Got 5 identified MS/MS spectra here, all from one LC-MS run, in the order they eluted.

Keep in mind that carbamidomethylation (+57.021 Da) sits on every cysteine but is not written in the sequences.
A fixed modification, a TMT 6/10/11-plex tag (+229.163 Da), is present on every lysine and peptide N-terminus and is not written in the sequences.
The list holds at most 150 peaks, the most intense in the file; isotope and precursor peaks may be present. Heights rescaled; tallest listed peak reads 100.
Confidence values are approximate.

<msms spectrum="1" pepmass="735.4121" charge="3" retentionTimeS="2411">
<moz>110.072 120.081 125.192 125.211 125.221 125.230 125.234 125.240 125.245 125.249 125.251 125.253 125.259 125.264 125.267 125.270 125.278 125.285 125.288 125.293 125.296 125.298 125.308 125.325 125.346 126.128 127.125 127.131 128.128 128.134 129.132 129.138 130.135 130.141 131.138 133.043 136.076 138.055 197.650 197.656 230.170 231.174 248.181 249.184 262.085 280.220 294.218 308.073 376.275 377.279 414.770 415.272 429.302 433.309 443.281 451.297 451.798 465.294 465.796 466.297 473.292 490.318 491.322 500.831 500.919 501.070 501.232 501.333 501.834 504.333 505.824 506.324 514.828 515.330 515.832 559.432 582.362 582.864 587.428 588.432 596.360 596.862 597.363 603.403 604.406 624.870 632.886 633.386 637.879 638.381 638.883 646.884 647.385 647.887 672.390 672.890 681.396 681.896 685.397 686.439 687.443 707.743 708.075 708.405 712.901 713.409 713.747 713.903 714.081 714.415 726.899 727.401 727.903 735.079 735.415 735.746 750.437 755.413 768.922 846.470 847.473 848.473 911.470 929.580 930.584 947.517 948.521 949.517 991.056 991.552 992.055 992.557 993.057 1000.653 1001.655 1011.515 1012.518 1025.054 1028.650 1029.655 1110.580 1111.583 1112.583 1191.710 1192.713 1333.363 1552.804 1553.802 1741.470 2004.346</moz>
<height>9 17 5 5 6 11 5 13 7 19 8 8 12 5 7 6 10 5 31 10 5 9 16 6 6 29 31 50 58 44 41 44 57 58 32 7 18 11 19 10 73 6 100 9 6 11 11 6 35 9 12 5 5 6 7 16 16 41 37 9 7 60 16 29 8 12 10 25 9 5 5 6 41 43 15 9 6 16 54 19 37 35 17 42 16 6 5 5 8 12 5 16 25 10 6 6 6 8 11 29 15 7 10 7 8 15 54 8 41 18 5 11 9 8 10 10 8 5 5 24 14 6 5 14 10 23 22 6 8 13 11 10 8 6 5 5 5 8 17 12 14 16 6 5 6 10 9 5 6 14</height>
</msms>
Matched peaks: 126.13 (tag reporter); 127.13 (tag reporter); 127.13 (tag reporter); 128.13 (tag reporter); 128.13 (tag reporter); 129.13 (tag reporter); 129.14 (tag reporter); 130.14 (tag reporter); 130.14 (tag reporter); 131.14 (tag reporter); 133.04 (imm C(cam)); 136.08 (imm Y); 230.17 (cleaved tag); 231.17 (cleaved tag 13C); 294.22 (b1++); 376.28 (y1); 377.28 (y1 13C); 414.77 (b4++); 415.27 (b4++ 13C); 465.29 (b5++); 465.80 (b5++ 13C); 466.30 (b5++ 13C2); 473.29 (y2-NH3); 490.32 (y2); 491.32 (y2 13C); 505.82 (b6-H2O++); 506.32 (b6-H2O++ 13C); 514.83 (b6++); 515.33 (b6++ 13C); 515.83 (b6++ 13C2); 559.43 (a1); 587.43 (b1); 588.43 (b1 13C); 596.36 (b7++); 596.86 (b7++ 13C); 597.36 (b7++ 13C2); 603.40 (y3); 604.41 (y3 13C); 637.88 (b8-H2O++); 638.38 (b8-H2O++ 13C); 638.88 (b8-H2O++ 13C2); 646.88 (b8++); 647.39 (b8++ 13C); 647.89 (b8++ 13C2); 686.44 (y4-CH4SO); 687.44 (y4-CH4SO 13C); 713.41 (prec-CH4SO+++); 713.75 (prec-CH4SO+++ 13C); 714.08 (prec-CH4SO+++ 13C2); 714.42 (prec-CH4SO+++ 13C3); 726.90 (b9++); 727.40 (b9++ 13C); 727.90 (b9++ 13C2); 750.44 (y4); 846.47 (y5-CH4SO); 847.47 (y5-CH4SO 13C); 848.47 (y5-CH4SO 13C2); 929.58 (b5); 930.58 (b5 13C); 947.52 (y6-CH4SO); 948.52 (y6-CH4SO 13C); 949.52 (y6-CH4SO 13C2); 1000.65 (a6); 1001.66 (a6 13C); 1011.52 (y6); 1012.52 (y6 13C); 1028.65 (b6); 1029.66 (b6 13C); 1110.58 (y7-CH4SO); 1111.58 (y7-CH4SO 13C); 1112.58 (y7-CH4SO 13C2); 1191.71 (b7); 1192.71 (b7 13C)
Shortlist:
* KPGSTVYTCM[Oxidation]LNK with an M+2 precursor, confident
Mods: oxidation on M10
Taxon: Gadus morhua

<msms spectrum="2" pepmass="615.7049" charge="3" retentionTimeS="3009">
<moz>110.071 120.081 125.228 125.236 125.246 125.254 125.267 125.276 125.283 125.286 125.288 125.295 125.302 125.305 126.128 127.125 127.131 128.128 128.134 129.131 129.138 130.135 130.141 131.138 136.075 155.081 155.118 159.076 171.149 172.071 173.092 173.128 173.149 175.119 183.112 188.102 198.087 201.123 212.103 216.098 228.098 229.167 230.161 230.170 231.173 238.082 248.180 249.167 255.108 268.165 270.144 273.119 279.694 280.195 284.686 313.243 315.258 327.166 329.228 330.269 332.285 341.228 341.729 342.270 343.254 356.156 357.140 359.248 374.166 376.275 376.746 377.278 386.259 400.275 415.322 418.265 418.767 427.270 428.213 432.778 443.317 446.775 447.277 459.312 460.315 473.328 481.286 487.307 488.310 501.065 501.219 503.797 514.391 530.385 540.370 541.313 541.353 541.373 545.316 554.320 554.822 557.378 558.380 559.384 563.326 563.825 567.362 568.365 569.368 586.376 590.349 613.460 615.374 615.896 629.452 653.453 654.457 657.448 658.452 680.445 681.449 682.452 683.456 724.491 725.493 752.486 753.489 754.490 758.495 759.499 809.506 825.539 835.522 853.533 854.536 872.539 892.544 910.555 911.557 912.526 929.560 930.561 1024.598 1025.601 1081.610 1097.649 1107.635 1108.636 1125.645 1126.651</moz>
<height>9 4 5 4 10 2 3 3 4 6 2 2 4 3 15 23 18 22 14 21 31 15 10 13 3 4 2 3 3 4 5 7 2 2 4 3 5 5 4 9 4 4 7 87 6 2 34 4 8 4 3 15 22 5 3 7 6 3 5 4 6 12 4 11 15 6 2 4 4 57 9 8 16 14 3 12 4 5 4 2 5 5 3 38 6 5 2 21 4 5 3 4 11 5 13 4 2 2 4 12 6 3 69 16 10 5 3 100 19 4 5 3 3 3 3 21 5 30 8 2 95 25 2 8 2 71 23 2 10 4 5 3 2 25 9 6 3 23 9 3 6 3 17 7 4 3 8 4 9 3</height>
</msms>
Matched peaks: 126.13 (tag reporter); 127.13 (tag reporter); 127.13 (tag reporter); 128.13 (tag reporter); 128.13 (tag reporter); 129.13 (tag reporter); 129.14 (tag reporter); 130.14 (tag reporter); 130.14 (tag reporter); 131.14 (tag reporter); 230.17 (cleaved tag); 231.17 (cleaved tag 13C); 255.11 (internal TGN-H2O); 273.12 (internal TGN); 315.26 (a1); 343.25 (b1); 359.25 (y1-NH3); 374.17 (internal TGNT); 376.28 (y1); 377.28 (y1 13C); 400.28 (b2); 540.37 (a4); 541.37 (a4 13C); 568.37 (b4); 569.37 (b4 13C); 615.37 (prec+++); 653.45 (a5); 654.46 (a5 13C); 681.45 (b5); 682.45 (b5 13C); 683.46 (b5 13C2); 724.49 (a6); 725.49 (a6 13C); 752.49 (b6); 753.49 (b6 13C); 754.49 (b6 13C2); 825.54 (a7); 835.52 (b7-H2O); 853.53 (b7); 854.54 (b7 13C); 892.54 (b8-H2O); 910.56 (b8); 911.56 (b8 13C); 1024.60 (b9); 1025.60 (b9 13C); 1097.65 (a10); 1107.64 (b10-H2O); 1108.64 (b10-H2O 13C); 1125.65 (b10); 1126.65 (b10 13C)
Shortlist:
* LGPALATGNTIVMK with an M+1 precursor, probable
Mods: only the fixed ones
Taxon: Gadus morhua

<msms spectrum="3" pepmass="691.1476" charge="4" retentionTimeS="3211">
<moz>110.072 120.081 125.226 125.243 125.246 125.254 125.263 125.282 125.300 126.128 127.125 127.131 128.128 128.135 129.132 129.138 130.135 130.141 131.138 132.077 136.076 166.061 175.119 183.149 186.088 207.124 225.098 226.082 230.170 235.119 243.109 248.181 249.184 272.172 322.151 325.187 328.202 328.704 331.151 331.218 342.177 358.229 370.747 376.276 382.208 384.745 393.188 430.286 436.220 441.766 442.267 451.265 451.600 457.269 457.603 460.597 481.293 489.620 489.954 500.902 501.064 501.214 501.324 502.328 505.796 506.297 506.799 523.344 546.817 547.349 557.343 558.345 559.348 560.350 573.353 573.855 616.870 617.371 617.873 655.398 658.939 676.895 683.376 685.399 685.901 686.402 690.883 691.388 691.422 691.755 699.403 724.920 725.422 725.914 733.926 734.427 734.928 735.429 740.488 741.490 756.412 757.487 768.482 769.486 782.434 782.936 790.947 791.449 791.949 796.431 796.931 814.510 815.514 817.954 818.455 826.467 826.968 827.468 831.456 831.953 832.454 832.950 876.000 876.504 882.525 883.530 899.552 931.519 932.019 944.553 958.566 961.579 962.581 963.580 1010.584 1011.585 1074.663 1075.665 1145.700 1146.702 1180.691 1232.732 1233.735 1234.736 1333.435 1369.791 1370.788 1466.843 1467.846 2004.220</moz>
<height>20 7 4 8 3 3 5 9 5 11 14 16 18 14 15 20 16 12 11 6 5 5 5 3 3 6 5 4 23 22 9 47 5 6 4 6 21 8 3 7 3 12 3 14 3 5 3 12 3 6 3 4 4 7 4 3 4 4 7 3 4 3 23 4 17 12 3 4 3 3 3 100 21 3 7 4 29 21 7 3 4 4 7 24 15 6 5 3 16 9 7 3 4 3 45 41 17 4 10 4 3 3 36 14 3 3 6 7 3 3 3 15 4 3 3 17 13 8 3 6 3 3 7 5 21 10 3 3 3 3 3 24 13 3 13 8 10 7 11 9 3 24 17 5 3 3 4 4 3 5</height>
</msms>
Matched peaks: 110.07 (imm H); 120.08 (imm F); 126.13 (tag reporter); 127.13 (tag reporter); 127.13 (tag reporter); 128.13 (tag reporter); 128.14 (tag reporter); 129.13 (tag reporter); 129.14 (tag reporter); 130.14 (tag reporter); 130.14 (tag reporter); 131.14 (tag reporter); 175.12 (y1); 186.09 (internal AN); 207.12 (internal PH-CO); 225.10 (internal HS); 230.17 (cleaved tag); 235.12 (internal PH); 243.11 (internal NQ); 272.17 (y2); 322.15 (internal PHS); 325.19 (internal PLN); 331.22 (b1); 342.18 (internal NQV); 382.21 (internal GPLN); 393.19 (internal PHSA); 430.29 (b2); 457.27 (y11+++); 457.60 (y11+++ 13C); 481.29 (y7++); 489.62 (y12+++); 489.95 (y12+++ 13C); 501.32 (b3); 502.33 (b3 13C); 558.35 (b4); 559.35 (b4 13C); 560.35 (b4 13C2); 573.35 (y9++); 573.86 (y9++ 13C); 616.87 (y10++); 617.37 (y10++ 13C); 617.87 (y10++ 13C2); 655.40 (b5); 685.40 (y11++); 685.90 (y11++ 13C); 686.40 (y11++ 13C2); 724.92 (y12-H2O++); 725.42 (y12-H2O++ 13C); 733.93 (y12++); 734.43 (y12++ 13C); 734.93 (y12++ 13C2); 735.43 (y12++ 13C3); 740.49 (a6); 741.49 (a6 13C); 756.41 (b13-NH3++); 757.49 (y5); 768.48 (b6); 769.49 (b6 13C); 782.43 (y13-NH3++); 782.94 (y13-NH3++ 13C); 790.95 (y13++); 791.45 (y13++ 13C); 791.95 (y13++ 13C2); 814.51 (y6); 815.51 (y6 13C); 817.95 (y14-NH3++); 818.46 (y14-NH3++ 13C); 826.47 (y14++); 826.97 (y14++ 13C); 827.47 (y14++ 13C2); 876.00 (y15++); 876.50 (y15++ 13C); 882.53 (b7); 883.53 (b7 13C); 931.52 (y16-NH3++); 932.02 (y16-NH3++ 13C); 944.55 (y7-NH3); 961.58 (y7); 962.58 (y7 13C); 963.58 (y7 13C2); 1010.58 (b8); 1011.59 (b8 13C); 1074.66 (y8); 1075.67 (y8 13C); 1145.70 (y9); 1146.70 (y9 13C); 1180.69 (b10); 1232.73 (y10); 1233.74 (y10 13C); 1234.74 (y10 13C2); 1369.79 (y11); 1370.79 (y11 13C); 1466.84 (y12); 1467.85 (y12 13C)
Shortlist:
* TVAGPLNQVANPHSAIFGGAKPR with an M+1 precursor, confident
Mods: only the fixed ones

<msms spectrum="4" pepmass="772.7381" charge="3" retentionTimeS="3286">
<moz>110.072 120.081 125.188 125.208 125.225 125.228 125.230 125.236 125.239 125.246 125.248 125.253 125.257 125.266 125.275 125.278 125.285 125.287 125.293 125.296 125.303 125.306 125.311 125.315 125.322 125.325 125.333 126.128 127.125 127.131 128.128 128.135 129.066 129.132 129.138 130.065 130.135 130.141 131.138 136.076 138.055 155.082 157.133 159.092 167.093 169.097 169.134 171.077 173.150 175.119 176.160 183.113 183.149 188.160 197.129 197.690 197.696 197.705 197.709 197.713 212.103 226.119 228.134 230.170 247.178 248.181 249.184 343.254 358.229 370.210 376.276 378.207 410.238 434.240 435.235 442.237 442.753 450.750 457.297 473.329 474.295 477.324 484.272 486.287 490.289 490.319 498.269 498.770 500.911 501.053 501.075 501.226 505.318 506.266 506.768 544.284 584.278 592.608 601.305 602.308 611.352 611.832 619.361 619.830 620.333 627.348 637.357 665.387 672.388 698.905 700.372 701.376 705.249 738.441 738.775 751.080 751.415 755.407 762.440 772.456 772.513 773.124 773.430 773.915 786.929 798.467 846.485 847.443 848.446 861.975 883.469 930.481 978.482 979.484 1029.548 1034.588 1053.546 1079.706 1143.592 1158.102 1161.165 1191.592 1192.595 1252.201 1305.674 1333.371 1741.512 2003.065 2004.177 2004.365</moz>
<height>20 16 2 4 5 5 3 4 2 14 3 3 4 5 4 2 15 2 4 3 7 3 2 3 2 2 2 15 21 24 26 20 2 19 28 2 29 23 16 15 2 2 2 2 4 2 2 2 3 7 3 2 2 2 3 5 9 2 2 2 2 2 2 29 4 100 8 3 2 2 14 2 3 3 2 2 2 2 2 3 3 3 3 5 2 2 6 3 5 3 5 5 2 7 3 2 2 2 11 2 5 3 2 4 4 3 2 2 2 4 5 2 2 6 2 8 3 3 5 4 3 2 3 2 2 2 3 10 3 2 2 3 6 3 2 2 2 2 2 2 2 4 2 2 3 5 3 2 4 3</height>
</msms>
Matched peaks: 110.07 (imm H); 120.08 (imm F); 126.13 (tag reporter); 127.13 (tag reporter); 127.13 (tag reporter); 128.13 (tag reporter); 128.14 (tag reporter); 129.13 (tag reporter); 129.14 (tag reporter); 130.14 (tag reporter); 130.14 (tag reporter); 131.14 (tag reporter); 175.12 (y1); 230.17 (cleaved tag); 343.25 (b1); 378.21 (b4++); 442.24 (b5++); 490.29 (b2); 506.27 (b6++); 506.77 (b6++ 13C); 544.28 (y5); 584.28 (y6-NH3); 601.31 (y6); 602.31 (y6 13C); 619.83 (b8++); 620.33 (b8++ 13C); 627.35 (b3); 700.37 (y7); 701.38 (y7 13C); 755.41 (b4); 847.44 (y8); 848.45 (y8 13C); 883.47 (b5); 978.48 (y9); 979.48 (y9 13C); 1158.10 (prec++); 1191.59 (y11); 1192.60 (y11 13C)
Shortlist:
* LM[Oxidation]HQQQLNVMFVGGPNTR with an M+1 precursor, probable
* LMH[Oxidation]QQQLNVMFVGGPNTR with an M+1 precursor, unlikely
Mods: oxidation on M2
Taxon: Gadus morhua

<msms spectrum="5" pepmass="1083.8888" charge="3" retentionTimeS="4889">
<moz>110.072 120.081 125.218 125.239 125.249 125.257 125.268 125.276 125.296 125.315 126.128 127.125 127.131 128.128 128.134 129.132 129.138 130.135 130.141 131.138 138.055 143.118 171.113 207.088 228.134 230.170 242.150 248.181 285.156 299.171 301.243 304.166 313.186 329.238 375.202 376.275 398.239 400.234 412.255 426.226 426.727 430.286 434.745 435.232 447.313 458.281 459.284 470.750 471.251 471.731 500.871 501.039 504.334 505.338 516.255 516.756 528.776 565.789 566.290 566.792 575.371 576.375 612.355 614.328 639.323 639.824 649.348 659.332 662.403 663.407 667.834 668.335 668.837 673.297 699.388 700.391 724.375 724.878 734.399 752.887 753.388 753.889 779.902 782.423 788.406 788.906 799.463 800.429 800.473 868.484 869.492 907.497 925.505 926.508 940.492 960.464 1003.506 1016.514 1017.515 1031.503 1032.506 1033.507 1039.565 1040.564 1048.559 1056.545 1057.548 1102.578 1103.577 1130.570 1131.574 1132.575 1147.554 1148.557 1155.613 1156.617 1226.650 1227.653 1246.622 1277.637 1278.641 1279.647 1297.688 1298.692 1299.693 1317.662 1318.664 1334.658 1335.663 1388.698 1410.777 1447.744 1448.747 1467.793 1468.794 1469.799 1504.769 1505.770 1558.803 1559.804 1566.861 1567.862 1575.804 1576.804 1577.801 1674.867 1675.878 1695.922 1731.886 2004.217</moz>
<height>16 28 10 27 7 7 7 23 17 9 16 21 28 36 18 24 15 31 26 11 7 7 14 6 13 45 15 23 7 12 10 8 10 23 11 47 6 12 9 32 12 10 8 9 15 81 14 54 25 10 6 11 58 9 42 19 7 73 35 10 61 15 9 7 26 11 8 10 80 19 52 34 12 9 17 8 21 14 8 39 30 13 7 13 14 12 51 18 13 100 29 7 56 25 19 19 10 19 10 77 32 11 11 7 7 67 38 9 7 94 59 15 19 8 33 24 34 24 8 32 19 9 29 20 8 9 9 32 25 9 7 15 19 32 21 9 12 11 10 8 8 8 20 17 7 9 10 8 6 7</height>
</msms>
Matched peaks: 110.07 (imm H); 120.08 (imm F); 126.13 (tag reporter); 127.13 (tag reporter); 127.13 (tag reporter); 128.13 (tag reporter); 128.13 (tag reporter); 129.13 (tag reporter); 129.14 (tag reporter); 130.14 (tag reporter); 130.14 (tag reporter); 131.14 (tag reporter); 143.12 (internal AV-CO); 171.11 (internal AV); 228.13 (internal GLG); 230.17 (cleaved tag); 242.15 (internal LGA); 285.16 (internal GAVG); 299.17 (internal GLGA); 301.24 (a1); 304.17 (internal VFG); 313.19 (internal GLAA); 329.24 (b1); 375.20 (internal AVFG); 376.28 (y1); 400.23 (y6++); 430.29 (a2); 447.31 (y2); 458.28 (b2); 459.28 (b2 13C); 471.73 (y7-NH3++); 504.33 (y3); 505.34 (y3 13C); 575.37 (y4); 576.38 (y4 13C); 612.36 (b4); 662.40 (y5); 663.41 (y5 13C); 699.39 (b5); 700.39 (b5 13C); 782.42 (b6-H2O); 799.46 (y6); 800.43 (b6); 800.47 (y6 13C); 960.46 (b7); 1003.51 (a8); 1016.51 (y8); 1017.52 (y8 13C); 1031.50 (b8); 1032.51 (b8 13C); 1033.51 (b8 13C2); 1102.58 (a9); 1103.58 (a9 13C); 1130.57 (b9); 1131.57 (b9 13C); 1132.58 (b9 13C2); 1277.64 (b10); 1278.64 (b10 13C); 1279.65 (b10 13C2); 1334.66 (b11); 1335.66 (b11 13C); 1447.74 (b12); 1448.75 (b12 13C); 1504.77 (b13); 1505.77 (b13 13C); 1575.80 (b14); 1576.80 (b14 13C); 1577.80 (b14 13C2); 1674.87 (b15); 1675.88 (b15 13C); 1731.89 (b16)
Shortlist:
* VEPGSTCAVFGLGAVGLAAVM[Oxidation]GCHSAGAK with an M+1 precursor, confident
Mods: oxidation on M21
Taxon: Gadus morhua

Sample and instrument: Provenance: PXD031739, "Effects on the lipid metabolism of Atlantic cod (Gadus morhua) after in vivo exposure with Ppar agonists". The sample originates from Gadus morhua. Sample details: material: liver. The protein sample was treated with trypsin for digestion. The instrument was Q Exactive, and the fragmentation method was HCD.